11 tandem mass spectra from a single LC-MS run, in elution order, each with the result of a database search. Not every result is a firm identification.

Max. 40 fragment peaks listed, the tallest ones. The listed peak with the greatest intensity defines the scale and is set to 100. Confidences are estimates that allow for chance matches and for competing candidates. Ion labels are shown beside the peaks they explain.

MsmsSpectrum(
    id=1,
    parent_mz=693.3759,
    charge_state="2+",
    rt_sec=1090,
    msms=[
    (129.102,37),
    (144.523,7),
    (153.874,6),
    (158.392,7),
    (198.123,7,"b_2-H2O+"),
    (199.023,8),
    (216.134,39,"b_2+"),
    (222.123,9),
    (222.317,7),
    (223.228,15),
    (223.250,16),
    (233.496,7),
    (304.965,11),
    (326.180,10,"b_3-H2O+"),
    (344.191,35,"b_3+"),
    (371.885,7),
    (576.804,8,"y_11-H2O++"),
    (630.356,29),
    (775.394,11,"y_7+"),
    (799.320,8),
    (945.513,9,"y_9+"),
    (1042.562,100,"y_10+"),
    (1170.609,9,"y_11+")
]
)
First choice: SKQPGIAVSQQSR
Estimated confidence: strong

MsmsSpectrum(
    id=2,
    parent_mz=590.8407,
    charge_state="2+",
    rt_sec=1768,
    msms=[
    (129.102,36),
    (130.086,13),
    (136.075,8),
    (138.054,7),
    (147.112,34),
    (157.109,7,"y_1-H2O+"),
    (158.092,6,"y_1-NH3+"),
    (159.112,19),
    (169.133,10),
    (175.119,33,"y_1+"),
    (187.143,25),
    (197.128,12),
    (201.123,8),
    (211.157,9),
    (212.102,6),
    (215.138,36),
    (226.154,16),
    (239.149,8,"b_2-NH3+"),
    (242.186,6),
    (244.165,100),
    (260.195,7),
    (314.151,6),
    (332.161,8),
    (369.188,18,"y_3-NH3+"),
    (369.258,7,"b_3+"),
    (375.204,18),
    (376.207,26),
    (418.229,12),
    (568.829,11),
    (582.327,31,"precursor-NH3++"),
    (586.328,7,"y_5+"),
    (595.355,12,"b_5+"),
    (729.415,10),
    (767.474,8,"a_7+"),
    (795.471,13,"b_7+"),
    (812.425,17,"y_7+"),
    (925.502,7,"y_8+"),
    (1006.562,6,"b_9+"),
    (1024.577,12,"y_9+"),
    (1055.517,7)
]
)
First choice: RVLPEVTPNR
Estimated confidence: very strong

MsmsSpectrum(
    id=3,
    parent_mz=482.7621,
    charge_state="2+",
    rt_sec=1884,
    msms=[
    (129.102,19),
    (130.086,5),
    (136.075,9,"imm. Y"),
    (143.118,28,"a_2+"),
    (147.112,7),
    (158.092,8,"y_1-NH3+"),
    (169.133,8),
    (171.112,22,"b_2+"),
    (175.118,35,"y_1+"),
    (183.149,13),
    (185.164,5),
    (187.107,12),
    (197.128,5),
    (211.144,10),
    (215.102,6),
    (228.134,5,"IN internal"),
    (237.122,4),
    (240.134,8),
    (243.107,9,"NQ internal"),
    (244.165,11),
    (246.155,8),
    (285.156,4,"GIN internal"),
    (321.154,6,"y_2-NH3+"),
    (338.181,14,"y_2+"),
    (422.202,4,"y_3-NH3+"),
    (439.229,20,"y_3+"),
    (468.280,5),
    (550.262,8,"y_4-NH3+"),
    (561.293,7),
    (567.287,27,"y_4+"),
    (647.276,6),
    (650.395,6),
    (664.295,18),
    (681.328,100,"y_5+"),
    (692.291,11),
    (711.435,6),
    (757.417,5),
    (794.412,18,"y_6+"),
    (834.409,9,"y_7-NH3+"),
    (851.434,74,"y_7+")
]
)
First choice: LGINQTYR
Estimated confidence: very strong

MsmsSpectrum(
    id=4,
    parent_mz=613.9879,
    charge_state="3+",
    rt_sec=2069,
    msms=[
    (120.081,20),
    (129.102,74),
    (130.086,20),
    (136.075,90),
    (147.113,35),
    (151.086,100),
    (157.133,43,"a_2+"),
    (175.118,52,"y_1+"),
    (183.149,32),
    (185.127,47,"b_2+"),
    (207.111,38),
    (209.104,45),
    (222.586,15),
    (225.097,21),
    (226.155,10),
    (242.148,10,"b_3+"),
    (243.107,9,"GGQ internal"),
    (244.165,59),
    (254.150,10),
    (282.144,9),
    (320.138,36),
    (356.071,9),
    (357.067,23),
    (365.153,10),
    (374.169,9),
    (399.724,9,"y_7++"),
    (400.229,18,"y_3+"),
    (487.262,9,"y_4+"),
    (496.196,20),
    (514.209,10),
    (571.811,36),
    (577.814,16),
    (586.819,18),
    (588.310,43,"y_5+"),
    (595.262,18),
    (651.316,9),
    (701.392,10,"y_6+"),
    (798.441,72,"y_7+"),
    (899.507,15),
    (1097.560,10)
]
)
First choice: LAGGQTSQPTTPLTSPQR
Estimated confidence: very strong

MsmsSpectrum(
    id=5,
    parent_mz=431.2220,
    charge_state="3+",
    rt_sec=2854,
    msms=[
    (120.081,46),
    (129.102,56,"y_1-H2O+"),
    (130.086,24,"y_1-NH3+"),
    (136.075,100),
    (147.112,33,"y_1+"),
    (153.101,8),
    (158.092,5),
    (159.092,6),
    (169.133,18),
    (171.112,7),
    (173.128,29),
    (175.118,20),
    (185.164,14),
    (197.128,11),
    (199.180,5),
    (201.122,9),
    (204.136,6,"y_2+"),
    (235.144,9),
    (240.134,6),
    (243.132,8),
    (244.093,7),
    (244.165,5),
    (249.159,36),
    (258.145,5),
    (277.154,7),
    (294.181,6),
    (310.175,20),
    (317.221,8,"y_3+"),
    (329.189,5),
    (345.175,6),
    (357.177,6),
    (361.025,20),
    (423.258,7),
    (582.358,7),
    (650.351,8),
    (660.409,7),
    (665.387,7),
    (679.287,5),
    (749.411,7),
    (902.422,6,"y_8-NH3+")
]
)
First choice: KIMQTDEEIGK
Estimated confidence: strong

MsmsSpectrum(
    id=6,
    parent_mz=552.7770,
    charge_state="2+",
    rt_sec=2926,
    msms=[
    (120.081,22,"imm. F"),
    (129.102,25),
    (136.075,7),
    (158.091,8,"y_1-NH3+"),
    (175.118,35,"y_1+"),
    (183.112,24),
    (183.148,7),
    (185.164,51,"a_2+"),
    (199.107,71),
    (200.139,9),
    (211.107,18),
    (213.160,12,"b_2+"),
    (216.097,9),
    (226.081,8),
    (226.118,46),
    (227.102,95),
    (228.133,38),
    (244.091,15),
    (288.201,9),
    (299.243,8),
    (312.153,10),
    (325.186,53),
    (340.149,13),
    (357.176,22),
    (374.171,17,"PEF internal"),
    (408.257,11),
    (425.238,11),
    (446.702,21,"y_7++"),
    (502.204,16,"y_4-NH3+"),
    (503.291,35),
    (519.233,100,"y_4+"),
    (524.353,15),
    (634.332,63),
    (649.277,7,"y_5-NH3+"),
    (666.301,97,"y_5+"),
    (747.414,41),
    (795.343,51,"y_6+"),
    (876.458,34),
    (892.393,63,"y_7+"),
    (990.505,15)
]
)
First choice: VLPEFPSC(+57.02)R
Estimated confidence: very strong
Probable co-eluting peptide: LNELMSQIR (2+), giving b_2+ 228.13, y_2+ 288.20, b_3+ 357.18, y_4+ 503.29, y_5+ 634.33, y_6+ 747.41, y_7+ 876.46, y_8+ 990.51

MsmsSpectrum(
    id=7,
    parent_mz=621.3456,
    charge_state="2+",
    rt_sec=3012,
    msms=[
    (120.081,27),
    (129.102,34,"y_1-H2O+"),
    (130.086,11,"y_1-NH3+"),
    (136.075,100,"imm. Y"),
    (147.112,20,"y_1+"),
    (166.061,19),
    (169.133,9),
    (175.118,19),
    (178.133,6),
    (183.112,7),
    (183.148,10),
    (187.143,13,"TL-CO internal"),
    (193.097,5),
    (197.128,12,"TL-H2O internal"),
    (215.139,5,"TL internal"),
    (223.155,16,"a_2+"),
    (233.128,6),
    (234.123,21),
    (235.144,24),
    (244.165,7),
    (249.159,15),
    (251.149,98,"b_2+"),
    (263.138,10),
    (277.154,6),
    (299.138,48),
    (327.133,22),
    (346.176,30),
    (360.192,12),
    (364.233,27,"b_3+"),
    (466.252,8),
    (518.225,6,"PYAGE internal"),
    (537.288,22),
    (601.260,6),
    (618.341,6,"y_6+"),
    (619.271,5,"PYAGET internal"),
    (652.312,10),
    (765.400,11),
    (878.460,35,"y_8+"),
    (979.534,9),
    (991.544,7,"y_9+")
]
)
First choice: LHIPYAGETLK
Estimated confidence: strong

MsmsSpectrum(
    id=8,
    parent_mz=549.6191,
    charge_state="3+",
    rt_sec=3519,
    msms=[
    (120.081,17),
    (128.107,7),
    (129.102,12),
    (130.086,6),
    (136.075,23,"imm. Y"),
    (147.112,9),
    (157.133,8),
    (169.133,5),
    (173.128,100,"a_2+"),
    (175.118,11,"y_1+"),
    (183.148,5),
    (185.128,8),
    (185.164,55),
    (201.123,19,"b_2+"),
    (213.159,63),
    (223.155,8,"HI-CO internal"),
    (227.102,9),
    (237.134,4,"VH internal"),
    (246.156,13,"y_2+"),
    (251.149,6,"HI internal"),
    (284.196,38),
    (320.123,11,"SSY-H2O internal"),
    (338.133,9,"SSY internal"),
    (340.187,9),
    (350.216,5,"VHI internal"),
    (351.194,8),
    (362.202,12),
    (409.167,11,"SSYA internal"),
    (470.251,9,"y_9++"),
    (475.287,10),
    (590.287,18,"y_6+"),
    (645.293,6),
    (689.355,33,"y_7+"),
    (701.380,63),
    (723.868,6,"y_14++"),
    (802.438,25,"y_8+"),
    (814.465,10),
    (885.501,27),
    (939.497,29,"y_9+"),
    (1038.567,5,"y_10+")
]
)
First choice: SLSSYAVHIVSAGEAR
Estimated confidence: very strong
Probable co-eluting peptide: VLALPELSQK (2+), giving y_1+ 147.11, b_2+ 213.16, b_3+ 284.20, y_3+ 362.20, y_4+ 475.29, y_6+ 701.38, y_7+ 814.47, y_8+ 885.50

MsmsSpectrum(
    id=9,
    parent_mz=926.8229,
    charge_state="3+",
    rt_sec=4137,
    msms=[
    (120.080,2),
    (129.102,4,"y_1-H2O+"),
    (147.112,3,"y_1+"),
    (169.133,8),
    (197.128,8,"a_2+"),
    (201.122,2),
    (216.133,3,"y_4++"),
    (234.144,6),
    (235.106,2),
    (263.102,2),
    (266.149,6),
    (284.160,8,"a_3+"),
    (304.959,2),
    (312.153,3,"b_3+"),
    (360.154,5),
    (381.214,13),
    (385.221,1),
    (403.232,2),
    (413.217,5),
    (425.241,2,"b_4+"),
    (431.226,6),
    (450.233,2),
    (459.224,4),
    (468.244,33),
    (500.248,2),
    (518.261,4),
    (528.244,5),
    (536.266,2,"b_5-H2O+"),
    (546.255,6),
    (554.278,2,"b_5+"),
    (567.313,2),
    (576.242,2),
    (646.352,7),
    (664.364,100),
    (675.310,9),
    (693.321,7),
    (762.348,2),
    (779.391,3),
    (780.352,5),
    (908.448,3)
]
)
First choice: (-17.03)-QISLEALTQSRPKPISQEQTENLGK
Estimated confidence: weak

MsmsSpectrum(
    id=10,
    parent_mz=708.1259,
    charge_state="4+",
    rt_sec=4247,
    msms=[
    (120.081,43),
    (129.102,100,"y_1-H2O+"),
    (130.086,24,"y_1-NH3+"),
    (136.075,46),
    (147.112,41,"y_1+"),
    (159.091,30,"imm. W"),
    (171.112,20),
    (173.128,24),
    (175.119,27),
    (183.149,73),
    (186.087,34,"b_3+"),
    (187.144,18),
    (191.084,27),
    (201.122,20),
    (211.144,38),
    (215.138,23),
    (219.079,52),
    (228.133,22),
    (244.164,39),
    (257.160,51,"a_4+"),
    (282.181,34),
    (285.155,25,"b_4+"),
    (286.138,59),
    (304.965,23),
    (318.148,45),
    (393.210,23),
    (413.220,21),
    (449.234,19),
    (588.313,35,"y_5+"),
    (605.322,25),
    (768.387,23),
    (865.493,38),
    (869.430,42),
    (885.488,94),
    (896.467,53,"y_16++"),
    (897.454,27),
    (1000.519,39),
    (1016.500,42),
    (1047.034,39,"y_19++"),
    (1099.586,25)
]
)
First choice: AGGVLEPIAMVPPRPDLAAEKEPASWK
Estimated confidence: weak

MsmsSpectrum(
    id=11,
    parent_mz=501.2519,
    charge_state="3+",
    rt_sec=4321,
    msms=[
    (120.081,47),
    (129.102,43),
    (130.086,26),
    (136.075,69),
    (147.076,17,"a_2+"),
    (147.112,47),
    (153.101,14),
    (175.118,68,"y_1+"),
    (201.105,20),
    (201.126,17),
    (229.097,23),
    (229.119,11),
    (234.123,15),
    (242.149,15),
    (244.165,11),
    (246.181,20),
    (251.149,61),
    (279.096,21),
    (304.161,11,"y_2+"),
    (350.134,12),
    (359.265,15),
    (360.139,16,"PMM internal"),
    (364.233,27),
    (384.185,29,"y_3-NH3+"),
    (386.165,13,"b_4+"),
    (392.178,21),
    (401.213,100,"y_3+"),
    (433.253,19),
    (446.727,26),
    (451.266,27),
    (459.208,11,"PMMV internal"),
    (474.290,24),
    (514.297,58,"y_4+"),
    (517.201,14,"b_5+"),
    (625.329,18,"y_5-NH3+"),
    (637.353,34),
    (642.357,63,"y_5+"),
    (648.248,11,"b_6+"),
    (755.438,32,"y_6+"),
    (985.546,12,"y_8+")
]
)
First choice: SSNPMMVLQLPER
Estimated confidence: very strong
Probable co-eluting peptide: LHLSLNDAYDLVK (3+), giving y_1+ 147.11, y_2+ 246.18, b_2+ 251.15, y_3+ 359.27, b_3+ 364.23, b_4+ 451.27, y_4+ 474.29, y_5+ 637.35

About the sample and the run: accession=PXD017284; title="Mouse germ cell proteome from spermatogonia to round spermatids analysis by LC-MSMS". Species of origin: Mus musculus. Proteomic profiling of mouse male germ cells isolated at nine sub-stages of spermatogenesis, from spermatogonia through meiosis to round spermatids. Each sample's peptides were split into five high-pH fractions and each fraction was analysed three times. Recorded for this sample: material: male germ cells; fraction: fraction 4. Enzymatic digestion was performed using trypsin. MS instrument: Q Exactive HF | fragmentation: HCD.